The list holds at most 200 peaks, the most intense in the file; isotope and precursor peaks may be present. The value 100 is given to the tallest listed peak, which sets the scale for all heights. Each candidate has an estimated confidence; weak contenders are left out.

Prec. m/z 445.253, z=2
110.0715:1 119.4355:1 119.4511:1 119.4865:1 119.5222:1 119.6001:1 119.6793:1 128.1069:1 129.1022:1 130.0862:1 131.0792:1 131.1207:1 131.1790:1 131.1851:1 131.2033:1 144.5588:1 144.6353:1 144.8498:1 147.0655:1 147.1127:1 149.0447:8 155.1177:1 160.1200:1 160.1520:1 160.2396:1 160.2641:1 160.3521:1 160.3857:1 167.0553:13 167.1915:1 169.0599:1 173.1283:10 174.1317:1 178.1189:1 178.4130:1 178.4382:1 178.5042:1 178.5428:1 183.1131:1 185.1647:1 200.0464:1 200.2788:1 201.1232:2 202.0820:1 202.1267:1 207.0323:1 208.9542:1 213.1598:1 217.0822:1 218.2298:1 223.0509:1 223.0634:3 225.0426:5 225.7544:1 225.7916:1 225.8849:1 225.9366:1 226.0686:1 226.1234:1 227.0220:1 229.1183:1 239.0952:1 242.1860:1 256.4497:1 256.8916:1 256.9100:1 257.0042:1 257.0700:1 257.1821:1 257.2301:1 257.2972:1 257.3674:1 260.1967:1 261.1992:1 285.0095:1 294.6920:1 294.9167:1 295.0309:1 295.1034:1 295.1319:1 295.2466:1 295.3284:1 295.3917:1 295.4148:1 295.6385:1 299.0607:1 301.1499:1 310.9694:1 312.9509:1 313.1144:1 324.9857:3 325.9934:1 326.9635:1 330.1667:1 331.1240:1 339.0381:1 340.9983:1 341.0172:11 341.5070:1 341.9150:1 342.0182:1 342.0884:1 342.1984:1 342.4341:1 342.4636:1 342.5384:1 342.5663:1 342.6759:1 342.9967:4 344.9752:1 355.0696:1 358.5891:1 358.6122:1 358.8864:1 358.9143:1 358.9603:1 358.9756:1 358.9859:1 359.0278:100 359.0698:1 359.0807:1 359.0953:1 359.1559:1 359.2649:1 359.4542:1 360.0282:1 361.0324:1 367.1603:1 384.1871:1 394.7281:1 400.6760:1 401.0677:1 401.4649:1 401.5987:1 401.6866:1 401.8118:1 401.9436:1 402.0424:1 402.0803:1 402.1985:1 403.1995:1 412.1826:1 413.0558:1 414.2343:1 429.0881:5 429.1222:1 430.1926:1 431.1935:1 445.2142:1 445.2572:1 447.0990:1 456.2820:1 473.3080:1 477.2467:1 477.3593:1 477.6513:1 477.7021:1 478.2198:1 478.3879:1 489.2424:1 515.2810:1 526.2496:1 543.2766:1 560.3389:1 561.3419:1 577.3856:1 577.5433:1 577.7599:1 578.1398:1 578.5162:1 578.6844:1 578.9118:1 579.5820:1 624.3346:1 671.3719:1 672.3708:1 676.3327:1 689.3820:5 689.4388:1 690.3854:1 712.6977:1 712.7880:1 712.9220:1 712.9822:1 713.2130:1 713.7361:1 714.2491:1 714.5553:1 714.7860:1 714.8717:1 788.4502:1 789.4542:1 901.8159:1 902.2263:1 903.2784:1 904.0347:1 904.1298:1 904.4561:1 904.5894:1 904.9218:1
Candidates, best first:
  TVESNVLK | 0.90
Monoisotopic mass: 888.4916 Da | Share of listed intensity explained: 12% | Backbone bonds with an ion: 7 of 7 | From protein: ATP synthase subunit 4 (A0A0F7SI46) | Measured neutral mass: 888.491 Da
Assignments:
y1 147.1127
y2 260.1967
y3 359.2649
y4 473.3080
y5 560.3389
y6 689.3820
y7 788.4502
y7 2+ 394.7281
b2 201.1232
b3 330.1667
y1-H2O 129.1022
y1-NH3 130.0862
y2-H2O 242.1860
y4-NH3 456.2820
y6-H2O 671.3719
b2-H2O 183.1131
a2 173.1283
a2 M+1 174.1317
b2 M+1 202.1267
y2 M+1 261.1992
y5 M+1 561.3419
y6-H2O M+1 672.3708
y6 M+1 690.3854
y7 M+1 789.4542

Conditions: Organism: Phaffia rhodozyma. Sample conditions: strain: CBS 6938; material: cells; time: 12 h culture; extract: K-ε-GG ubiquitin remnant peptide enrichment. The peptides come from proteins digested with trypsin. The measurements used Q Exactive HF-X as the mass spectrometer and HCD for fragmentation.